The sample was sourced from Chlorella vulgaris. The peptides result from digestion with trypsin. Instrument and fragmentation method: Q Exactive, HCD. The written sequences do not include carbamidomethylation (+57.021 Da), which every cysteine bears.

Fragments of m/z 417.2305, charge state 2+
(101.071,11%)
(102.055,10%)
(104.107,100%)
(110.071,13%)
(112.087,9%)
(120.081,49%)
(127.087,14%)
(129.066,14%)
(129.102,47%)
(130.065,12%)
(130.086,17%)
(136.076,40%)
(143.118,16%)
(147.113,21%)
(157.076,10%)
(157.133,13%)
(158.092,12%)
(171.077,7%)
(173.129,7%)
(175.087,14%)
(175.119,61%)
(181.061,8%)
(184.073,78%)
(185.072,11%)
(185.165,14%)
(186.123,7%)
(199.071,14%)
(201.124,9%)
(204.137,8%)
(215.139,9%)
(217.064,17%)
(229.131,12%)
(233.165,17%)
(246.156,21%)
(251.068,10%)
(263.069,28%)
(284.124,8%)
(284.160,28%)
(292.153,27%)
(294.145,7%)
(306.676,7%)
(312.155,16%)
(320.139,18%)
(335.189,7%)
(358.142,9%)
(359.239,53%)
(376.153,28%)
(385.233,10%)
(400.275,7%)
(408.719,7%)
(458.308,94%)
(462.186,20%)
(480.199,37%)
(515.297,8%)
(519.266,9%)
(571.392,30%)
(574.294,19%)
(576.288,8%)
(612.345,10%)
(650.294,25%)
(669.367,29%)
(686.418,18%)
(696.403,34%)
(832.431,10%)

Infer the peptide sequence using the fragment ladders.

The 2+ precursor at m/z 417.2305 corresponds to a neutral mass of 832.446 Da.

y ions in order from the C-terminus, measured from water plus a proton (19.018):
y1 175.119: +156.101 = R
y2 246.156: +71.037 = A
y3 359.239: +113.083 = L/I
y4 458.308: +99.069 = V
y5 571.392: +113.084 = L/I
y6 686.418: +115.026 = D
From the last y ion up to MH+: 147.04 = M(+15.99)

b ions: N-terminus first, starting mass one proton (1.007):
b2 263.069: +262.062 = a gap consistent with D + M(+15.99), or M + M
b3 376.153: +113.084 = L/I

So the match is M(ox)DIVIAR, and its mass works out to 832.448 Da. Telling L from I takes more than these masses.

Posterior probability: 0.99
Assignments: 112.087 imm. R-NH3; 158.092 y1-NH3; 175.119 y1; 199.071 b2-CH4SO; 229.131 y2-NH3; 246.156 y2; 263.069 b2; 312.155 b3-CH4SO; 358.142 b3-H2O; 359.239 y3; 376.153 b3; 385.233 prec-CH4SO^2; 408.719 prec-NH3^2; 458.308 y4; 571.392 y5; 686.418 y6